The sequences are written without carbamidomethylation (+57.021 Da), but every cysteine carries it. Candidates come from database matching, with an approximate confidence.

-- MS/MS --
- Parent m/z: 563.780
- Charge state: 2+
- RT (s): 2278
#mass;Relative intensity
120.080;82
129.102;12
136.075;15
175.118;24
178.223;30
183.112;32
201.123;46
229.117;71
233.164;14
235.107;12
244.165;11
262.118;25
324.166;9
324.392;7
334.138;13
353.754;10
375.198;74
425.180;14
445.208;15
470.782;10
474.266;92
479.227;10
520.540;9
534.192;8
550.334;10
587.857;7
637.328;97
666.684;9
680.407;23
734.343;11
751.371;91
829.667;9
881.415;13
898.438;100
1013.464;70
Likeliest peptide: IDFNYVAER [almost certain]
Modifications: none | Matched intensity: 76% | Bonds covered: 7 of 8 | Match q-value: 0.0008
Annotated peaks: 175.118 -> y(1); 375.198 -> y(3); 474.266 -> y(4); 637.328 -> y(5); 751.371 -> y(6); 898.438 -> y(7); 1013.464 -> y(8); 229.117 -> b(2); 881.415 -> y(7)-NH3; 734.343 -> b(6)-H2O; 201.123 -> a(2); 262.118 -> internal-FN; 425.180 -> internal-FNY; 120.080 -> Imm-F; 136.075 -> Imm-Y

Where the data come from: This sample is of Mycolicibacterium smegmatis origin. Sample details: material: cells; genotype: wild type (untagged); time: stationary phase (24 h); medium: Middlebrook 7H9 with 0.2% glycerol and 0.05% Tween 80; extract: anti-FLAG immunoprecipitation eluate. Cleaved with trypsin. Data were collected with HCD fragmentation on Orbitrap Fusion Lumos.